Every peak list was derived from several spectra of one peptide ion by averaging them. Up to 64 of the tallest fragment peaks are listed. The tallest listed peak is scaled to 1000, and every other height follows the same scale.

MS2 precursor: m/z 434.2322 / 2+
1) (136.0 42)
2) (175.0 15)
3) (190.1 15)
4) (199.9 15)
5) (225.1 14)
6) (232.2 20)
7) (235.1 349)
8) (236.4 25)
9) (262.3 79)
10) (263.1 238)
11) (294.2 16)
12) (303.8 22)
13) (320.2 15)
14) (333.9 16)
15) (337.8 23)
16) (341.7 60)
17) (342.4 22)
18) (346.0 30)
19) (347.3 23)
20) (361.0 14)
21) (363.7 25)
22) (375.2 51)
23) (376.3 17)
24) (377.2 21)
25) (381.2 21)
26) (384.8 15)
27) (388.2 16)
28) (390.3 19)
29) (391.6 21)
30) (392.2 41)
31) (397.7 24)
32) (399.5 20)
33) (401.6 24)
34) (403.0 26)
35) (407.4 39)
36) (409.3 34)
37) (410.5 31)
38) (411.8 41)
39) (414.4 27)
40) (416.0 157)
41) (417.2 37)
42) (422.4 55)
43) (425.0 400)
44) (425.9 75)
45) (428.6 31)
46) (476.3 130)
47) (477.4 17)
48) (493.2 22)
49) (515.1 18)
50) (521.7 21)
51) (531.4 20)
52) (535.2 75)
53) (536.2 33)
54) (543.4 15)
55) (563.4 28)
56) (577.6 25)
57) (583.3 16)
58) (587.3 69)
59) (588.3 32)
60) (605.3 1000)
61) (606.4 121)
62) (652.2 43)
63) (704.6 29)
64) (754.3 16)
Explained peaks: 262.3 [y2 +SR] | 375.2 [y3 +I] | 476.3 [y4 +T] | 605.3 [y5 +E] | 263.1 [b2 +YV] | 392.2 [b3 +E] | 493.2 [b4 +T] | 587.3 [y5-H2O] | 235.1 [a2] | 425.0 [parent-H2O++] | 376.3 [y3 M+1] | 477.4 [y4 M+1]
Candidate: YVETISR (confidence 99%)
Mods: none | Molecular formula: C38H62N10O13 | Intensity explained: 60% | Backbone bonds with an ion: 4 of 6

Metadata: The sample was taken from Schizosaccharomyces pombe. Spectra were acquired by CID fragmentation. Expect fragment mass errors of up to 0.5 m/z.